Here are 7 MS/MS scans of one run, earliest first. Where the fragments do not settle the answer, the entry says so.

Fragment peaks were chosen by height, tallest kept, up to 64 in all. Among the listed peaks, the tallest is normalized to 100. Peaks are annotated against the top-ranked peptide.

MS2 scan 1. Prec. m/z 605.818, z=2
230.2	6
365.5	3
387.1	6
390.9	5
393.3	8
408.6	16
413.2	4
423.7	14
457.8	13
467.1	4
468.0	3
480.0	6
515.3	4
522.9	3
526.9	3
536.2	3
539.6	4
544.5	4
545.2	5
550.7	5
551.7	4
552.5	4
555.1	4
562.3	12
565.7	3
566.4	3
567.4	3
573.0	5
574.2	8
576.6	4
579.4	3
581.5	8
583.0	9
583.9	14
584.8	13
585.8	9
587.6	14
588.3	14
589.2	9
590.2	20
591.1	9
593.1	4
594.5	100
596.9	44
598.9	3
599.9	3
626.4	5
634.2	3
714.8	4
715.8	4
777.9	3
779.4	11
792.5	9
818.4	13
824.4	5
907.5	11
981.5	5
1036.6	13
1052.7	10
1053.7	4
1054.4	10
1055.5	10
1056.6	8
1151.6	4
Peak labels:
  393.3 b1
  596.9 parent-18^2
  779.4 b4
  818.4 y6
  907.5 b5
  1036.6 b6
Candidate: [TMT6plex]-YSEK[Acetyl]QER [65%]

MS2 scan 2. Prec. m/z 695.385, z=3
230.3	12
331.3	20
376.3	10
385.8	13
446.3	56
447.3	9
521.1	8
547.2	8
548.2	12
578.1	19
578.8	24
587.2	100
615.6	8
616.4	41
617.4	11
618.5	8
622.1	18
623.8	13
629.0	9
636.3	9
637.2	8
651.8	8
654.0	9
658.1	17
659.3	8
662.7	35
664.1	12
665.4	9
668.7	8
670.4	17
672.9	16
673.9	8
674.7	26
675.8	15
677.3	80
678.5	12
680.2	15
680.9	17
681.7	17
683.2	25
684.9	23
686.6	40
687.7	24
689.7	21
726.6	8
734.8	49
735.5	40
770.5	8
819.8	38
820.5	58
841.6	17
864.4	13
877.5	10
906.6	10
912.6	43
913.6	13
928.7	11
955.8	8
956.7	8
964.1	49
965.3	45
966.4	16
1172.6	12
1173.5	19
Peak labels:
  331.3 b1
  376.3 y1
  446.3 b2
  447.3 b2 iso1
  547.2 y13^3
  578.1 y8-18^2
  587.2 y8^2
  616.4 b3
  617.4 b3 iso1
  658.1 y10^2
  686.6 y11^2
  689.7 parent-18^3
  734.8 y12^2
  770.5 b5
  819.8 y13^2
  841.6 b6
  877.5 y14^2
  912.6 b7
  913.6 b7 iso1
  1172.6 y8
Candidate: [TMT6plex]-TDK[Acetyl]PGAAPPSTEERK[TMT6plex] [99%]
Elemental formula: C84[13C]8H152N22[15N]2O30
Protein's organism: Homo sapiens
Stretches of unproven order: P8-R14

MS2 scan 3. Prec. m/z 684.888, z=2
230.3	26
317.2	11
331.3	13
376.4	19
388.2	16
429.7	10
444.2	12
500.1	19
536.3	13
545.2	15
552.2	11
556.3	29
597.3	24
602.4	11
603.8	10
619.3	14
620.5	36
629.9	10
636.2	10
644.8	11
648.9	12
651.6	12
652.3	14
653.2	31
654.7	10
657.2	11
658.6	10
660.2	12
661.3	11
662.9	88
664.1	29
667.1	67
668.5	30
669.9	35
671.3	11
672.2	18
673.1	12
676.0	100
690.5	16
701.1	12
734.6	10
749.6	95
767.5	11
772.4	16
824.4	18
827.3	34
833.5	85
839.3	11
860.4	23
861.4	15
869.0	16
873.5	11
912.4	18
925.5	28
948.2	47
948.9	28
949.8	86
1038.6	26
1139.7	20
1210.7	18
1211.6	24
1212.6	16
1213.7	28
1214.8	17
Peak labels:
  331.3 b1
  444.2 b2
  597.3 y5
  602.4 b4
  676.0 parent-18^2
  767.5 y6
  772.4 b5
  824.4 y7
  873.5 b6
  925.5 y8
  1038.6 y9
Candidate: [TMT6plex]-TITGK[Acetyl]TFSSR [99%]
Elemental formula: C57[13C]4H102N15[15N]O19
Protein's organism: Homo sapiens
Stretches of unproven order: F7-R10

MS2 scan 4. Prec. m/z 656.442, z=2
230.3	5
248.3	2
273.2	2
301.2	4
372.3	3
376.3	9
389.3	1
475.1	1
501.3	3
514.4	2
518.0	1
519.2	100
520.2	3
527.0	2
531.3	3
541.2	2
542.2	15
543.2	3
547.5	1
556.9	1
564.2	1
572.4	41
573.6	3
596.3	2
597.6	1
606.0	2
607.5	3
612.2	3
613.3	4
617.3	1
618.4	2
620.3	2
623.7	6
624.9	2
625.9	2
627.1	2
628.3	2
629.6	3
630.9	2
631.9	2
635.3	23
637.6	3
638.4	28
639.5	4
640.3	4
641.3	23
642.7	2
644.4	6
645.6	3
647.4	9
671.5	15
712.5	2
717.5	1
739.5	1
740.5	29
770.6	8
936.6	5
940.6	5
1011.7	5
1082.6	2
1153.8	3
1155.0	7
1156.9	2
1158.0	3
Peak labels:
  301.2 b1
  372.3 b2
  376.3 y1
  514.4 a3
  542.2 b3
  543.2 b3 iso1
  572.4 y3
  573.6 y3 iso1
  641.3 b4
  647.4 parent-18^2
  671.5 y4
  740.5 b5
  770.6 y5
  936.6 b7
  940.6 y6
  1011.7 y7
Candidate: [TMT6plex]-AAK[Acetyl]VVPVK[TMT6plex] [99%]
Elemental formula: C56[13C]8H112N12[15N]2O14
Protein's organism: Homo sapiens
Stretches of unproven order: P6-V7

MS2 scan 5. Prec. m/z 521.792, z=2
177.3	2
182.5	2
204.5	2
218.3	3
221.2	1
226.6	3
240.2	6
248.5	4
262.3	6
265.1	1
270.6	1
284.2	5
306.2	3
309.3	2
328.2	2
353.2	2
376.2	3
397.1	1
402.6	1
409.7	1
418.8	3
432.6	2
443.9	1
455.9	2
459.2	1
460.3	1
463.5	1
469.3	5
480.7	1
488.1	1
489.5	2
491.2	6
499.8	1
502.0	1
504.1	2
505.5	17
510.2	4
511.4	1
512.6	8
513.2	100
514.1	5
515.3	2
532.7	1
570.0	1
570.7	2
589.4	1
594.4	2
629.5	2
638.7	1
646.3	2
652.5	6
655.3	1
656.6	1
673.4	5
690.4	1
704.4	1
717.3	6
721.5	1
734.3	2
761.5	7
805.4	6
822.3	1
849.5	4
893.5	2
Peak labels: none made
Candidate: no peptide assigned

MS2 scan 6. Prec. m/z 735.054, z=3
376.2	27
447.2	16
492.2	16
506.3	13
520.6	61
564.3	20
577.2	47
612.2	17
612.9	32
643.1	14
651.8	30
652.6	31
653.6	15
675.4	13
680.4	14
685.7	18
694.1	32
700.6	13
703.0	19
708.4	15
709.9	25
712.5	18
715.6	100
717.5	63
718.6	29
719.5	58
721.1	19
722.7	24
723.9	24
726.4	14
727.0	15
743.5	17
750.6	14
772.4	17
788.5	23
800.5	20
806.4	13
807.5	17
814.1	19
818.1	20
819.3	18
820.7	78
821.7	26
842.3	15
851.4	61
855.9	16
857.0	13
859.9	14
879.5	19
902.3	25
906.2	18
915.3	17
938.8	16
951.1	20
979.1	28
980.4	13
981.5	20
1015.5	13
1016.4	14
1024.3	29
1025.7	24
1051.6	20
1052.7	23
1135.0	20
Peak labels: none made
Candidate: none found

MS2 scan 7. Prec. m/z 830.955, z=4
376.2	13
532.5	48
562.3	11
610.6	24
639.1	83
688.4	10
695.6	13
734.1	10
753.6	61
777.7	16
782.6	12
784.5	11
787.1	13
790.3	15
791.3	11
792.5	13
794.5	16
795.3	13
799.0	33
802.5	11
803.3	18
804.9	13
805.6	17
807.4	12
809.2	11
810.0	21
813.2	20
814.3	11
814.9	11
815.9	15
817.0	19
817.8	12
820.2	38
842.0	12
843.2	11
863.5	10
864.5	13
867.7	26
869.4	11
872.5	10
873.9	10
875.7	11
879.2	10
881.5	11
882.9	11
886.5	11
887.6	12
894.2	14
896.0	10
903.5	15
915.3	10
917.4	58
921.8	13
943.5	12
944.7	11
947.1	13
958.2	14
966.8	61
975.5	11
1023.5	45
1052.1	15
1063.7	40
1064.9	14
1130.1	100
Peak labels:
  376.2 y1
  532.5 y8^2
  562.3 y3
  610.6 y9^2
  639.1 y10^2
  794.5 y13^2
  805.6 b5
  917.4 b14^2
  966.8 b15^2 or y7
  1023.5 b16^2
  1063.7 y8
  1064.9 y8 iso1
  1130.1 b18^2
Candidate: [TMT6plex]-YDPSIGIYGLDFYVVLGRPGFSIADK[TMT6plex] [90%]
Elemental formula: C152[13C]8H240N32[15N]2O42
Protein's organism: Homo sapiens
Stretches of unproven order: Y1-I5, G6-Y13, V15-L16, P19-I23, A24-D25

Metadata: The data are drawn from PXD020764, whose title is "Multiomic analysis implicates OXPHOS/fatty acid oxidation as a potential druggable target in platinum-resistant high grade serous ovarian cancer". The sample was taken from Homo sapiens. The proteins were cleaved with trypsin. Fragment spectra were generated by CID and measured on Orbitrap Fusion. Fragment m/z values are accurate only to about 0.5.